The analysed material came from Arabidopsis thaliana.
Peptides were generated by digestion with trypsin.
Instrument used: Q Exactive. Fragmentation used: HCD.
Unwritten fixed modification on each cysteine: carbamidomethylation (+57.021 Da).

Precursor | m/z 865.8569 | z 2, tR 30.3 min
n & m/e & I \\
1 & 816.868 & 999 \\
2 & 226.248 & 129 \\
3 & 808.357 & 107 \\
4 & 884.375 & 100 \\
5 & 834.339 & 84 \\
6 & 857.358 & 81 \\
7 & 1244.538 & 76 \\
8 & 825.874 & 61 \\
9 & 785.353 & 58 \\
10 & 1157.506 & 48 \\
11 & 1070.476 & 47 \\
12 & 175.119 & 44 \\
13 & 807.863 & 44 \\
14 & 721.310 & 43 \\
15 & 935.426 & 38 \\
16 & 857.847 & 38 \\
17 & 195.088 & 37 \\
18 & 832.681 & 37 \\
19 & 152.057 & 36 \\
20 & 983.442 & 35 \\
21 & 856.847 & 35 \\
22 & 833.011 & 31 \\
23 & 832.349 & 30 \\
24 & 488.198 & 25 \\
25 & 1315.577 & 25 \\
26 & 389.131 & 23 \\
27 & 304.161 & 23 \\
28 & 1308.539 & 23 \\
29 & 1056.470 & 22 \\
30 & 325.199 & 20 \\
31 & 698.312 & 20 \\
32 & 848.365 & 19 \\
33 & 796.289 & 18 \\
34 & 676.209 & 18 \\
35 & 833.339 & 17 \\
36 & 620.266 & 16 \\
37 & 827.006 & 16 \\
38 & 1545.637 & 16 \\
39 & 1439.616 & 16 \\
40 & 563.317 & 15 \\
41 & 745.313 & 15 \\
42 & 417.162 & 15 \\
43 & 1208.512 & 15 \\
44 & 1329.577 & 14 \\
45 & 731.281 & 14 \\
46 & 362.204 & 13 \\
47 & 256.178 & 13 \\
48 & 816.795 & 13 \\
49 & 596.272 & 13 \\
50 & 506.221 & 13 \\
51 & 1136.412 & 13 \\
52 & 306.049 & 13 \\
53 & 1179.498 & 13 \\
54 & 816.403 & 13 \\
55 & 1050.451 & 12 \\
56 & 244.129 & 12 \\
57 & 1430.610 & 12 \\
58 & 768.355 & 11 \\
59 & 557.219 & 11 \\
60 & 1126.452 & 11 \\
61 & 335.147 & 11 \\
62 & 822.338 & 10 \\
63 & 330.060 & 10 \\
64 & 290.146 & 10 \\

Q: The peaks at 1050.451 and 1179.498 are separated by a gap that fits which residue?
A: The gap comes to 129.047. The residue that fits is glutamate (E), residue mass 129.043.

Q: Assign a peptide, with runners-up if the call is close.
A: {"RVS[+79.9663]EEDIQTCEER": 0.99}

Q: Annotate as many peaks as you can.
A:
175.12 → y1
304.16 → y2
822.34 → y6
935.43 → y7
1050.45 → y8
1179.50 → y9
1308.54 → y10
256.18 → b2
796.29 → b6
325.20 → b3-H3PO4
698.31 → b6-H3PO4
1329.58 → b11-H3PO4
816.87 → prec-H3PO4++
856.85 → prec-H2O++

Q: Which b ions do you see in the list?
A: b2 and b6.